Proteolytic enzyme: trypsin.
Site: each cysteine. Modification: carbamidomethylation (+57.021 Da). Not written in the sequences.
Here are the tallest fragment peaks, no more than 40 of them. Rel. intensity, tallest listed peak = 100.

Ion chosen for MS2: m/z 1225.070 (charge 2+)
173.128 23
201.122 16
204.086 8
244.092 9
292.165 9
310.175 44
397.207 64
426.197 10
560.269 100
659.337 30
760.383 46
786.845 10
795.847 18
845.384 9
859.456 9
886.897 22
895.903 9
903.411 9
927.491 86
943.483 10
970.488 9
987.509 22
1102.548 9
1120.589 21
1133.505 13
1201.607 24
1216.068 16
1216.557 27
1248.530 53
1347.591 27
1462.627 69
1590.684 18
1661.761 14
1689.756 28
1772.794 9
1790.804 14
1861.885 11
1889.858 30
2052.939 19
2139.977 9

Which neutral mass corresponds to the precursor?
It comes to 2448.125 Da, via (m/z − 1.00728) × 2.

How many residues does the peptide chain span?
The peptide has 22 residues.

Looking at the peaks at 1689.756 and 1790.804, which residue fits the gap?
The residue matching the gap of 101.048 is threonine (T), residue mass 101.048.

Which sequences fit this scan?
SISGESGERTEDVDQVTVYSYK (99%)

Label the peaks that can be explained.
m/z 310.175: y(2)
m/z 397.207: y(3)
m/z 560.269: y(4)
m/z 659.337: y(5)
m/z 760.383: y(6)
m/z 859.456: y(7)
m/z 987.509: y(8)
m/z 1102.548: y(9)
m/z 1201.607: y(10)
m/z 201.122: b(2)
m/z 903.411: b(9)
m/z 1133.505: b(11)
m/z 1248.530: b(12)
m/z 1347.591: b(13)
m/z 1462.627: b(14)
m/z 1590.684: b(15)
m/z 795.847: b(15)^2
m/z 1689.756: b(16)
m/z 845.384: b(16)^2
m/z 1790.804: b(17)
m/z 895.903: b(17)^2
m/z 1889.858: b(18)
m/z 2052.939: b(19)
m/z 2139.977: b(20)
m/z 292.165: y(2)-H2O
m/z 970.488: y(8)-NH3
m/z 786.845: b(15)-H2O^2
m/z 1772.794: b(17)-H2O
m/z 886.897: b(17)-H2O^2
m/z 173.128: a(2)
m/z 1661.761: a(16)
m/z 1216.068: precursor-H2O^2
m/z 1216.557: precursor-NH3^2
m/z 244.092: int. DQ